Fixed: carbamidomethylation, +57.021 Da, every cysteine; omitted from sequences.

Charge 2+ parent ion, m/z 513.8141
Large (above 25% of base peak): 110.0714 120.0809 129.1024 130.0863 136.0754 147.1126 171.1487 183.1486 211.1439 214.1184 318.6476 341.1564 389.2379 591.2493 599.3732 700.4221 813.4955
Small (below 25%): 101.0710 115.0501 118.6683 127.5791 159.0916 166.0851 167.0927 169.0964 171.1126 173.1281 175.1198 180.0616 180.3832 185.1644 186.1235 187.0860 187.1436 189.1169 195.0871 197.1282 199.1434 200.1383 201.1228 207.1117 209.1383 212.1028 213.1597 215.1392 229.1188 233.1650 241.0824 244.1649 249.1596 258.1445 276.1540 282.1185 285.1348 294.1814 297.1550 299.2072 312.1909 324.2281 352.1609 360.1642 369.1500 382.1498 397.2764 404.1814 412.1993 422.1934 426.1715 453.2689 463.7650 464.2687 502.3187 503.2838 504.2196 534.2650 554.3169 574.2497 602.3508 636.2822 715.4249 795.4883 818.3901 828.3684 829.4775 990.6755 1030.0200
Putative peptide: GGVLTPIIEK
Confidence: confident
Modified residues: none
Chemical formula: C47H83N11O14
Error: +1.5 ppm
Explained intensity: 34%
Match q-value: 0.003
Precursor neutral mass: 1025.614 Da
Termini: one end was not made by the enzyme
Explained peaks:
ion	m/z
y1	147.1126
y2	276.1540
y3	389.2379
y4	502.3187
y5	599.3732
y6	700.4221
y7	813.4955
b2	115.0501
b3	214.1184
y1-18	129.1024
y1-17	130.0863
y2-18	258.1445
y7-18	795.4883
a3	186.1235
LTP-18 internal	294.1814
LTP internal	312.1909
PII internal	324.2281
PIIE internal	453.2689

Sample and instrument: Proteolytic enzyme: trypsin. MS used: Q Exactive. Note that fragments of known charge are reported as if singly charged.